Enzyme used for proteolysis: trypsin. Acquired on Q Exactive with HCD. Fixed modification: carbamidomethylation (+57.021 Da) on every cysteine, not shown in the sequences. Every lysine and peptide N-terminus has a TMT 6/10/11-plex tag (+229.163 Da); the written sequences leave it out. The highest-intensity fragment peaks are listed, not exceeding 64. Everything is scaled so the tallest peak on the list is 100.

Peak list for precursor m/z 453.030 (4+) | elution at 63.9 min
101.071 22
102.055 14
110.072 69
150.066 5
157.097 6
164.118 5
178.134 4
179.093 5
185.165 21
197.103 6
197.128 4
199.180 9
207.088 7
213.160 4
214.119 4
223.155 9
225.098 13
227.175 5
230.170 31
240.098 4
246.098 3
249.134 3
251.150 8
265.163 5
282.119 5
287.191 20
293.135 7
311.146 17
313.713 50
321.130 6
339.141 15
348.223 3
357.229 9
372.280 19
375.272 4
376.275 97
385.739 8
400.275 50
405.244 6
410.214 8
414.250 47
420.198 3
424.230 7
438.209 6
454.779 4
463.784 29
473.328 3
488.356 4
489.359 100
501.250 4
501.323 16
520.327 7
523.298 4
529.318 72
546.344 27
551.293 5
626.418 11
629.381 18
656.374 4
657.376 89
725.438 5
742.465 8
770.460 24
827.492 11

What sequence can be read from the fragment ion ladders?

Precursor neutral mass is 1808.091 Da (m/z 453.030, charge state 4+).

y-ion ladder, read starting at the C-terminus, from H2O plus a proton (19.018):
y1 376.275: +357.257 = K(+229.16)
y2 489.359: +113.084 = L/I
y3 626.418: +137.059 = H
y? 827.492: +201.074 = a gap, perhaps N + S
Delta mass, final y ion to intact peptide (MH+): 981.61 = a stretch that the mass alone does not identify

b series, reading in from the N-terminus, initial value a proton (1.007):
b1 287.191: +286.184 = G with the terminal +229.16
b2 400.275: +113.084 = L/I
b3 529.318: +129.043 = E
b4 657.376: +128.058 = Q
b5 770.460: +113.084 = L/I

Given the precursor mass, the b ion at 770.460 and the y ion at 827.492 break bonds that are 212.15 apart: a gap, perhaps L/I + V

So far the sequence reads GLEQL[gap 212.15][gap 201.074]HLK, with masses in place of the unread parts. Leu and Ile weigh the same, so both are written L.

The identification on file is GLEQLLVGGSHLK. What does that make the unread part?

LV accounts for the 212.15 gap (calc. 212.152).
GGS accounts for the 201.074 gap (calc. 201.075).
Peptide mass: 1808.093 Da (calculated).

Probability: 99%
Peak labels: 489.36 is y2, 376.28 is y1, 657.38 is b4, 529.32 is b3, 110.07 is immonium H, 313.71 is y3^2, 400.28 is b2, 414.25 is y6^2, 230.17 is intact tag, 463.78 is y7^2, 770.46 is b5, 101.07 is immonium Q, 185.17 is internal-LV-CO, 287.19 is b1, 372.28 is a2, 629.38 is a4, 501.32 is a3, 339.14 is internal-GGSH, 102.06 is immonium E, 225.10 is internal-SH, 827.49 is y6, 626.42 is y3, 223.16 is internal-HL-CO, 199.18 is internal-LL-CO, 357.23 is y4^2, 251.15 is internal-HL, 385.74 is y5^2, 742.47 is a5, 520.33 is y8^2, 207.09 is internal-SH-H2O, 405.24 is y6-H2O^2, 157.10 is internal-VG, 197.10 is internal-SH-CO, 227.18 is internal-LL, 282.12 is internal-GSH, 213.16 is internal-LV, 454.78 is y7-H2O^2, 214.12 is internal-VGG, 348.22 is y4-H2O^2